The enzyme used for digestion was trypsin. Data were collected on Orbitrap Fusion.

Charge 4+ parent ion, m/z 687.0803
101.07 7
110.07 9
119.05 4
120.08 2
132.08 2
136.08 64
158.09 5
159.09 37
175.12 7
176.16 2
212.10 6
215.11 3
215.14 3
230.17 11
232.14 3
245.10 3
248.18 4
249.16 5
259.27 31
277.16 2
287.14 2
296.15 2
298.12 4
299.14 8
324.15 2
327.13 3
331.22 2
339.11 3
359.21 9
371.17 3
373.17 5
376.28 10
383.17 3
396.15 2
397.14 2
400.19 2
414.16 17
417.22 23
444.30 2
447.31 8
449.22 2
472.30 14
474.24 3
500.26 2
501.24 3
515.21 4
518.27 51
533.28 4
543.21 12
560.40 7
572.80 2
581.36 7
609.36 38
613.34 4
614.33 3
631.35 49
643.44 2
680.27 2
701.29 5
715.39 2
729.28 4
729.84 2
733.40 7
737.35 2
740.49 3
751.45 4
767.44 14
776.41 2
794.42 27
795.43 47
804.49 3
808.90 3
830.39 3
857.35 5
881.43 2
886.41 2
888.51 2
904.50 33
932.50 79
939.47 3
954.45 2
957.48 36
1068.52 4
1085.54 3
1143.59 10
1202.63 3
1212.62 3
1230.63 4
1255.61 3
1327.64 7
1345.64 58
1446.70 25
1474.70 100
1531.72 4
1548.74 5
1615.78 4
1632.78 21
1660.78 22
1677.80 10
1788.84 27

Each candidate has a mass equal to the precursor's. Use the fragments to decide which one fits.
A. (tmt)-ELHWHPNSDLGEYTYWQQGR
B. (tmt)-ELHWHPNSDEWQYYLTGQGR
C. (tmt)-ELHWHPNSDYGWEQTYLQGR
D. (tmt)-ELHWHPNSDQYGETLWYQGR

B fits best. Number of matched b and y ions: 11 for A, 20 for B, 11 for C and 12 for D.

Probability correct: 99%
Peak identities: y1 at 175.12 | y2 at 232.14 | y4 at 417.22 | y5 at 518.27 | y6 at 631.35 | y7 at 794.42 | y8 at 957.48 | y9 at 1085.54 | b1 at 359.21 | b2 at 472.30 | b3 at 609.36 | b4 at 795.43 | b5 at 932.50 | b7 at 1143.59 | b8 at 1230.63 | b9 at 1345.64 | b9 3+ at 449.22 | b10 at 1474.70 | b11 at 1660.78 | b12 at 1788.84 | y1-NH3 at 158.09 | y2-NH3 at 215.11 | y4-NH3 at 400.19 | y5-H2O at 500.26 | y5-NH3 at 501.24 | y6-H2O at 613.34 | y6-NH3 at 614.33 | y7-H2O at 776.41 | y8-H2O at 939.47 | y9-NH3 at 1068.52 | b8-H2O at 1212.62 | b9-H2O at 1327.64 | b12-NH3 2+ at 886.41 | a1 at 331.22 | a2 at 444.30 | a3 at 581.36 | a4 at 767.44 | a5 at 904.50 | a8 at 1202.63 | a10 at 1446.70 | a11 at 1632.78 | int PN at 212.10 | int LT at 215.14 | int YL-CO at 249.16 | int YL at 277.16 | int TGQ at 287.14 | int HW-CO at 296.15 | int PNS at 299.14 | int HW at 324.15 | int YY at 327.13 | int PNSD at 414.16 | int PNSDE at 543.21 | int PNSDEW at 729.28 | immonium Q at 101.07 | immonium H at 110.07 | immonium Y at 136.08 | immonium W at 159.09 | whole tag at 230.17